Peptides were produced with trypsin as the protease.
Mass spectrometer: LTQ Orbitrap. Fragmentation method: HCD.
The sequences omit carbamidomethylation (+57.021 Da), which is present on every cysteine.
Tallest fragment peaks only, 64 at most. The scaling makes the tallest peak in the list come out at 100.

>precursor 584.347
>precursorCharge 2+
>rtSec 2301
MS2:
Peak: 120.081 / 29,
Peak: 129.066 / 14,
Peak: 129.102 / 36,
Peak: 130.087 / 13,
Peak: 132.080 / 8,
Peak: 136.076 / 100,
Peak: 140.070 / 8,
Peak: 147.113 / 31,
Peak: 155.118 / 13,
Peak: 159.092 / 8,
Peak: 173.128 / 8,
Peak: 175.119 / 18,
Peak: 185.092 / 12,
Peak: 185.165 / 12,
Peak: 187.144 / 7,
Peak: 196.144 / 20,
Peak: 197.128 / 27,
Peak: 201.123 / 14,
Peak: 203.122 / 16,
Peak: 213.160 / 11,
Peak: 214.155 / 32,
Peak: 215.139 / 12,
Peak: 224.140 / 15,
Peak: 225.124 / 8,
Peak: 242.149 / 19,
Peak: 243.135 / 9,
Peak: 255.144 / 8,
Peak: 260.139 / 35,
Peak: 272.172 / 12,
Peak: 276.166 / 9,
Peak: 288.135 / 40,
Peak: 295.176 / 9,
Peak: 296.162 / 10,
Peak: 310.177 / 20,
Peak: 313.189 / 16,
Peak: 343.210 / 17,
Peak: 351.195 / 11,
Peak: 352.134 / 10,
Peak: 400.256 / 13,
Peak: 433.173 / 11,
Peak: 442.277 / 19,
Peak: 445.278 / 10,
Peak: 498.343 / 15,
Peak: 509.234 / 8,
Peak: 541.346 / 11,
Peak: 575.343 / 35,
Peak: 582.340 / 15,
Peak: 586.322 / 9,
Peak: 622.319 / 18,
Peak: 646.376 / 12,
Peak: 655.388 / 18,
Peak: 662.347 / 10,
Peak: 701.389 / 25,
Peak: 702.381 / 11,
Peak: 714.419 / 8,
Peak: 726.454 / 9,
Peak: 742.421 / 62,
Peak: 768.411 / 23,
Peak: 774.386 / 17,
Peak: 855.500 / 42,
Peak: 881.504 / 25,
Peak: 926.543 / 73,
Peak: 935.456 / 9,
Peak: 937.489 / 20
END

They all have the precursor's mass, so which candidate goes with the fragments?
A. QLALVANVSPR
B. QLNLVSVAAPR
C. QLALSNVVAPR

Which one? C, QLALSNVVAPR.

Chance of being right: 0.99
Fragment ions:
- y1, 175.119
- a2, 214.155
- b2-H2O, 224.140
- b2-NH3, 225.124
- b2, 242.149
- y2-NH3, 255.144
- y2, 272.172
- b3-H2O, 295.176
- b3-NH3, 296.162
- b3, 313.189
- y3, 343.210
- y4, 442.277
- y5, 541.346
- precursor-H2O++, 575.343
- y6, 655.388
- y7, 742.421
- y8, 855.500
- y9, 926.543